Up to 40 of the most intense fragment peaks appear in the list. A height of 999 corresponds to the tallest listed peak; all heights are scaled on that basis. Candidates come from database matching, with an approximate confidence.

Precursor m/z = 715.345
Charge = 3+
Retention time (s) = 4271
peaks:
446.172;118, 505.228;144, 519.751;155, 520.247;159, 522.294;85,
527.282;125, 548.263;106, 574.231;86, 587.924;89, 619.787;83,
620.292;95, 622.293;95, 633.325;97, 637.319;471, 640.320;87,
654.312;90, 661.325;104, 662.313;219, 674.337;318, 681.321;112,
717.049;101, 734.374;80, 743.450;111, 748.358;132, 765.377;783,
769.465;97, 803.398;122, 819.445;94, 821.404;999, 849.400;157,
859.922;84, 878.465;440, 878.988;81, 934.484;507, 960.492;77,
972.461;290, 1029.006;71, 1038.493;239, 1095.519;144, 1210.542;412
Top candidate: SLTKDEFIN(deam)GC(cam)LQDDFLK
Estimated probability: 0.99
Alternatives: nothing close
PTMs: deamidation on N9 and carbamidomethylation on C11; Calculated monoisotopic mass: 2143.0143 Da; Cleavages seen: 11 of 17; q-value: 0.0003
Assignments: y4 at 522.294, y5 at 637.319, y6 at 765.377, y7 at 878.465, y8 at 1038.493, y8^2+ at 519.751, y9 at 1095.519, y9^2+ at 548.263, y10 at 1210.542, y11^2+ at 662.313, y16^2+ at 972.461, y17^2+ at 1029.006, b6 at 674.337, b7 at 821.404, b8 at 934.484, y5-17 at 620.292, y6-17 at 748.358, b5-18 at 527.282, b7-18 at 803.398, b12-18^2+ at 681.321, int IN(deam)GC(cam) at 446.172, int DEFI at 505.228

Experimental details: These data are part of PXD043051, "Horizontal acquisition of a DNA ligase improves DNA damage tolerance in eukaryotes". The sample was sourced from Adineta vaga. Proteins were digested with trypsin. Instrument used: timsTOF Pro.